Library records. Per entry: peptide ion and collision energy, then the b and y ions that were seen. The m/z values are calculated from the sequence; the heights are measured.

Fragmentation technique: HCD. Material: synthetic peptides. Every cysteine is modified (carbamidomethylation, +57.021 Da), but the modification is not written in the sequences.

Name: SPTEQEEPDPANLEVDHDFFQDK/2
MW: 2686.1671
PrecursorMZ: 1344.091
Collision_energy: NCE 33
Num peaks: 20
185.092 336 b2
262.140 259 y2
286.140 240 b3
390.198 197 y3
415.182 678 b4
537.267 320 y4
543.241 579 b5
672.284 708 b6
684.335 481 y5
799.362 277 y6
801.326 742 b7
936.421 970 y7
943.931 159 y16^2
1051.448 555 y8
1150.516 342 y9
1279.559 326 y10
1392.643 215 y11
1506.686 188 y12
1674.776 999 y14
1886.856 362 y16

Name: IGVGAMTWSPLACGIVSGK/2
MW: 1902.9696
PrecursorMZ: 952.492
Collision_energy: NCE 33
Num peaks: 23
147.113 171 y1
171.113 149 b2
204.134 187 y2
270.181 60 b3
291.166 538 y3
327.203 51 b4
390.235 378 y4
398.240 99 b5
501.276 72 y10^2
503.319 71 y5
529.280 40 b6
560.340 375 y6
720.371 410 y7
791.408 353 y8
867.439 33 y17^2
903.439 40 b9
904.492 75 y9
1001.545 999 y10
1088.577 669 y11
1274.656 280 y12
1375.704 222 y13
1506.744 111 y14
1634.803 30 y16

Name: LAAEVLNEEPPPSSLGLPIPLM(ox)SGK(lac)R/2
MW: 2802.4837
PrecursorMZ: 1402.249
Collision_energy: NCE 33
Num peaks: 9
175.119 477 y1
185.128 44 b2
385.208 999 b4
484.277 589 b5
519.289 560 y4
597.361 47 b6
982.530 45 y18^2
1434.711 119 b14
1640.904 59 y15

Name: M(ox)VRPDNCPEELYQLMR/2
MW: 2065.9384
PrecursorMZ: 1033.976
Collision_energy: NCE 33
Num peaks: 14
175.119 999 y1
247.111 80 b2
306.159 180 y2
403.212 314 b3
419.243 213 y3
547.302 138 y4
589.797 51 y9^2
615.292 700 b5
710.365 137 y5
729.335 112 b6
823.449 375 y6
952.492 322 y7
1081.535 68 y8
1178.587 895 y9

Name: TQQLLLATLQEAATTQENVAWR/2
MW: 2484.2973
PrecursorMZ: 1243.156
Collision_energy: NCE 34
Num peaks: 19
175.119 630 y1
230.114 707 b2
358.172 999 b3
361.198 373 y2
432.235 496 y3
471.256 898 b4
584.340 585 b5
645.347 255 y5
774.389 336 y6
1003.496 354 y8
1104.543 567 y9
1175.580 895 y10
1246.617 950 y11
1375.660 615 y12
1503.719 977 y13
1616.803 639 y14
1717.850 811 y15
1788.887 839 y16
1901.972 352 y17